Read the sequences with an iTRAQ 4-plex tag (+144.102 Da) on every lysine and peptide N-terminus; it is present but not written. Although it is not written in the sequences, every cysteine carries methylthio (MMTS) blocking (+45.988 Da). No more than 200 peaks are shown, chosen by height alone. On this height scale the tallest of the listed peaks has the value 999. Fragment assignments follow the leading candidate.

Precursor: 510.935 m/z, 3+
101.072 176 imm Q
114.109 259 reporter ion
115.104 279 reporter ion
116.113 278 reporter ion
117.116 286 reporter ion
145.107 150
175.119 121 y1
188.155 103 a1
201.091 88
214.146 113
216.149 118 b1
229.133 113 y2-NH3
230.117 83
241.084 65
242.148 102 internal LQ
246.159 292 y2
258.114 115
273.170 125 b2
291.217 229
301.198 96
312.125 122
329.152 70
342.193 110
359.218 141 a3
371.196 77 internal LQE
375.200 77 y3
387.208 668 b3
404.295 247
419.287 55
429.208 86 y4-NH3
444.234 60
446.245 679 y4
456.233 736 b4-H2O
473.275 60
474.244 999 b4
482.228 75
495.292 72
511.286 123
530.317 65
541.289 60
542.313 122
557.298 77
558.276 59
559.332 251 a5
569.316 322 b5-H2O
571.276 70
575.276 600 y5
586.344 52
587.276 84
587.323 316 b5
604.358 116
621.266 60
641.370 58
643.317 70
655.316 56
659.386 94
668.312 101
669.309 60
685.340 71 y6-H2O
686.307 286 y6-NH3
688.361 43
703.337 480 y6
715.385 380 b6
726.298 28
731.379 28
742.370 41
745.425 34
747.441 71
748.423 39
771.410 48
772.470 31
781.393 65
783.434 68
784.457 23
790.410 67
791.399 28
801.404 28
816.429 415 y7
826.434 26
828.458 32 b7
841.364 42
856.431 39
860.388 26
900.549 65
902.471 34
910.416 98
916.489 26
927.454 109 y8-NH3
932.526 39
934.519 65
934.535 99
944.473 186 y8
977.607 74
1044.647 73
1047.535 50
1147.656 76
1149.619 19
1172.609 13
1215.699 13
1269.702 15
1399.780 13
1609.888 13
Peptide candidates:
1. AGNSLQLQEAEAR (confidence 99%)
Formula: C60[13C]3H107N20[15N]O23 | Calculated monoisotopic mass: 1529.7920 Da | From protein: Chaperone SurA (surA, A0A179BPL2) | Residues: 338-350 | Protein's organism: Acidithiobacillus ferrooxidans | Neutral mass: 1529.783 Da

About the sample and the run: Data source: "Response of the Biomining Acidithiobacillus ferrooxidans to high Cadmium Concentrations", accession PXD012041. Biological source: Acidithiobacillus ferrooxidans ATCC 53993. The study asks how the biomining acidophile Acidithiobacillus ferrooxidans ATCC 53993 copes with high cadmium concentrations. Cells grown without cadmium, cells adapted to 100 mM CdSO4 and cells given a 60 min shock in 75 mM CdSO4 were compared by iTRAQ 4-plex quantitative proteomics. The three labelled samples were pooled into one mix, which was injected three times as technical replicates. Conditions of this sample: strain: ATCC 53993; material: cells; itraq mix: control (114), adapted to 100 mM CdSO4 (115), 60 min shock in 75 mM CdSO4 (116). Digest: trypsin. Tandem mass spectra were obtained on TripleTOF 5600.